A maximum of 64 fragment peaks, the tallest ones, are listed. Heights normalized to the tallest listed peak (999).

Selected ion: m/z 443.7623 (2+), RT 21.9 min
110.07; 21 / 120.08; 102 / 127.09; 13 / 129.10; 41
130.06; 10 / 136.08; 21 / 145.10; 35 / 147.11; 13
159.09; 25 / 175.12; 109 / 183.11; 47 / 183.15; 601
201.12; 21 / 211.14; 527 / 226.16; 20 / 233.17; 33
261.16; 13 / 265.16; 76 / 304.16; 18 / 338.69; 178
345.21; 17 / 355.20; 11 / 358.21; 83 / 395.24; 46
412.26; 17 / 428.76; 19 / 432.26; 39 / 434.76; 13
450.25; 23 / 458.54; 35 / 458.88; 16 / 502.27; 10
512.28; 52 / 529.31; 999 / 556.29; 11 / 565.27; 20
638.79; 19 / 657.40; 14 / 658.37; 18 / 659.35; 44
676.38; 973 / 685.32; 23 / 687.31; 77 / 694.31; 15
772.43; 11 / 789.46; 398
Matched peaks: [(175.12, "y1"), (304.16, "y2"), (432.26, "y3"), (529.31, "y4"), (265.16, "y4^2+"), (676.38, "y5"), (338.69, "y5^2+"), (789.46, "y6"), (395.24, "y6^2+"), (211.14, "b2"), (358.21, "b3"), (512.28, "y4-NH3"), (658.37, "y5-H2O"), (659.35, "y5-NH3"), (772.43, "y6-NH3"), (183.15, "a2"), (226.16, "internal-PK"), (233.17, "internal-LF-CO"), (261.16, "internal-LF"), (355.20, "internal-PKE"), (502.27, "internal-FPKE"), (120.08, "imm. F")]
Interpretation: PLFPKER
Reliability: 99%
Mods: none; Formula: C42H67N11O10; Mass error: +3.2 ppm; Matched intensity: 89%; Bonds covered: 6 of 6; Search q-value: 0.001; Protein: Transcription termination factor Rho (rho, B2UR37); Protein's organism: Akkermansia muciniphila; Neutral mass: 885.510 Da

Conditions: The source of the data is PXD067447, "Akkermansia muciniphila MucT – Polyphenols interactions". The sample originates from Akkermansia muciniphila ATCC BAA-835. Recorded for this sample: strain: MucT (ATCC BAA-835); material: cells; medium: basal medium; treatment: vehicle control; time: 21 h. Digest: trypsin. Precursors were fragmented using HCD; instrument: Orbitrap Exploris 480.